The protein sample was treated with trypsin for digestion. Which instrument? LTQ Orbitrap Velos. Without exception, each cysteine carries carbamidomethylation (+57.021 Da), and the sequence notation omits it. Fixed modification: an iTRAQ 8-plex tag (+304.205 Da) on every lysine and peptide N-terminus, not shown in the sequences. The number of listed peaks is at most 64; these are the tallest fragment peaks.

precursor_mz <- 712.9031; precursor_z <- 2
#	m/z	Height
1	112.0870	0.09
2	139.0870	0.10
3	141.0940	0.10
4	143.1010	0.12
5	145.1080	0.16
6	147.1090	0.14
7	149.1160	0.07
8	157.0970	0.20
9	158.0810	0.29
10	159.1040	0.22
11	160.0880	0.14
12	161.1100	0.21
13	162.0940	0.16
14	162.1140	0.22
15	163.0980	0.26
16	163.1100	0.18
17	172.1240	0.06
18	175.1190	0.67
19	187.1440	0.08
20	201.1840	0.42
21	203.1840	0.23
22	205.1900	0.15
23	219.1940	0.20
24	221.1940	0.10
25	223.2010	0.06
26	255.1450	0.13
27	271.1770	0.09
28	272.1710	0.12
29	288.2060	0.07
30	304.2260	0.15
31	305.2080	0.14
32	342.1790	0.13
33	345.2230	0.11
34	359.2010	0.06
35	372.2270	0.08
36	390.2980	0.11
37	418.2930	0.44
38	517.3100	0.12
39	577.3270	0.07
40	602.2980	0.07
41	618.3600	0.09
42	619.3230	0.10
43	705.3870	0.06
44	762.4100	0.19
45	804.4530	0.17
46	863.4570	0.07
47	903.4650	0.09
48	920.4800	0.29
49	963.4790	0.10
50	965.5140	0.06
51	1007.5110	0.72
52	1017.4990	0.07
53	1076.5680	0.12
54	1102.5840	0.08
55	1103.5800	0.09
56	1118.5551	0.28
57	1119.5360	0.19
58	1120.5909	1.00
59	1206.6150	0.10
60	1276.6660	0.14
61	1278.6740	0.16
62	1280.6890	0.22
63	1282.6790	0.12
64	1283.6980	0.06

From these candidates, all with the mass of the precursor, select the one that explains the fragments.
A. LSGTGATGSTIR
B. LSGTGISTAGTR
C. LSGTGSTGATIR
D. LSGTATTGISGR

Option C. Looking at matched b and y ions, we get 8 for A, 7 for B, 11 for C and 6 for D.

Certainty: 99%
What each peak is: y1 at 175.1190; y2 at 288.2060; y5 at 517.3100; y6 at 618.3600; y7 at 705.3870; y8 at 762.4100; y9 at 863.4570; y10 at 920.4800; y11 at 1007.5110; b1 at 418.2930; b8 at 965.5140; y2-NH3 at 271.1770; y3-NH3 at 372.2270; a1 at 390.2980; imm(R-NH3) at 112.0870